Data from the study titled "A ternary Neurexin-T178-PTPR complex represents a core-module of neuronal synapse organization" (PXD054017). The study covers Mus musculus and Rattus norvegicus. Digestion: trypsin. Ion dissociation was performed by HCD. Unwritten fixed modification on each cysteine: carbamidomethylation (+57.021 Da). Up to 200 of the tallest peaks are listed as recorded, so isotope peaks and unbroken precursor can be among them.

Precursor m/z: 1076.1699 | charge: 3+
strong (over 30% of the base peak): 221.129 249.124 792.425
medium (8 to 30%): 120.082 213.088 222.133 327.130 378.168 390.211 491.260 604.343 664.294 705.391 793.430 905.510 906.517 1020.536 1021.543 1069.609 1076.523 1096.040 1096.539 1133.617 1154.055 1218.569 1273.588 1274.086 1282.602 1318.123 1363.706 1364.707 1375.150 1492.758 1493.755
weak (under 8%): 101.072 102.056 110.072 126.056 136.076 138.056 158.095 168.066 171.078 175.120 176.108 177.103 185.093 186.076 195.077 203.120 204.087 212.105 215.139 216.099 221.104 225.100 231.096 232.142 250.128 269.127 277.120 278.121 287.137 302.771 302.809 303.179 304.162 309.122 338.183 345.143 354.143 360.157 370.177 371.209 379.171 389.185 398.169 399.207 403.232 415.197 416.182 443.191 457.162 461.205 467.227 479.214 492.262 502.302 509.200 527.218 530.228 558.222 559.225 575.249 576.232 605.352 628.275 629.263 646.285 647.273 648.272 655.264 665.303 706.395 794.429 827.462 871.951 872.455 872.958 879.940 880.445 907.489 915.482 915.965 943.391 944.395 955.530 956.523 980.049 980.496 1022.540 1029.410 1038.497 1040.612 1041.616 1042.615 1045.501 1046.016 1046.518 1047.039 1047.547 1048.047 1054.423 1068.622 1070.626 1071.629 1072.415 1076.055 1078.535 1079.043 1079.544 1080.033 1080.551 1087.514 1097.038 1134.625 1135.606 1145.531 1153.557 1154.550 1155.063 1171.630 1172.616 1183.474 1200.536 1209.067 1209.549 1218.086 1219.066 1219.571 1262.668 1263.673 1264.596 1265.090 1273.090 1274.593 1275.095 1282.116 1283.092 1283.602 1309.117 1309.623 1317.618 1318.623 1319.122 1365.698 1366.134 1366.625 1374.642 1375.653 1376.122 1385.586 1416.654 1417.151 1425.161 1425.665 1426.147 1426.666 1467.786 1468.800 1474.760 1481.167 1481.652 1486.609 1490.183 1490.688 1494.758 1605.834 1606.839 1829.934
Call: TFETNAQEDTMESHLETELDLSTITSAGR
Conf.: 0.99
Chemical formula: C133H212N36O55S | Calculated mass: 3225.4619 Da | Explained intensity: 70% | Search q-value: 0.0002 | Protein: Leucine-rich repeat transmembrane neuronal protein 3 (Lrrtm3, D3ZAL8) | Measured neutral mass: 3225.488 Da
Fragment annotation:
mz,ion
221.129,a2
249.124,b2
792.425,y8
905.510,y9
1020.536,y10
491.260,y5
378.168,b3
120.082,Imm-F
1133.617,y11
705.391,y7
793.430,y8 13C
1363.706,y13
1274.086,y23-17(2+) 13C
1492.758,y14
222.133,a2 13C
1364.707,y13 13C
1273.588,y23-17(2+)
1021.543,y10 13C
1096.539,y20(2+) 13C
906.517,y9 13C
1318.123,y24(2+) 13C
1375.150,y25(2+) 13C
604.343,y6
1154.055,y21(2+) 13C
327.130,ETN-18 internal
1493.755,y14 13C
390.211,y4
1096.040,y20(2+)
664.294,b6
1318.623,y24(2+) 13C2
1274.593,y23-17(2+) 13C2
1425.665,y26(2+) 13C
647.273,b6-17
175.120,y1
1262.668,y12
1153.557,y21(2+)
1375.653,y25(2+) 13C2
250.128,b2 13C
216.099,TN internal
1218.086,y22(2+)
576.232,b5-17
1134.625,y11 13C
277.120,FE internal
646.285,b6-18
101.072,Imm-Q
479.214,b4
1605.834,y15
1282.116,y23(2+)
110.072,Imm-H
871.951,y16(2+)
1209.549,y22-17(2+)
360.157,b3-18
1317.618,y24(2+)
1263.673,y12 13C
232.142,y2
915.482,y17(2+)
1606.839,y15 13C
287.137,TNA internal
1154.550,y21(2+) 13C2
1425.161,y26(2+)
872.455,y16(2+) 13C
1097.038,y20(2+) 13C2
706.395,y7 13C
303.179,y3
1374.642,y25(2+)
461.205,b4-18
158.095,y1-17
416.182,ETNA internal
1273.090,y23-18(2+)
1366.134,y25-17(2+)
492.262,y5 13C
575.249,b5-18
1416.654,y26-17(2+)
1474.760,y14-18
1045.501,y19(2+)
345.143,ETN internal
379.171,b3 13C
1481.167,y27-17(2+)
102.056,Imm-E
1319.122,y24(2+) 13C3
1829.934,y17
467.227,ESHL internal
215.139,TI internal
1022.540,y10 13C2
1417.151,y26-17(2+) 13C
1209.067,y22-18(2+)
225.100,SH internal
665.303,b6 13C
648.272,b6-17 13C
1309.117,y24-17(2+)
1275.095,y23-17(2+) 13C3
338.183,SHL internal
1494.758,y14 13C2
1087.514,y20-17(2+)
794.429,y8 13C2
415.197,TNAQ internal
872.958,y16(2+) 13C2
1366.625,y25-17(2+) 13C
1309.623,y24-17(2+) 13C
278.121,FE internal 13C
269.127,TNA-18 internal
443.191,NAQE internal
354.143,ESH internal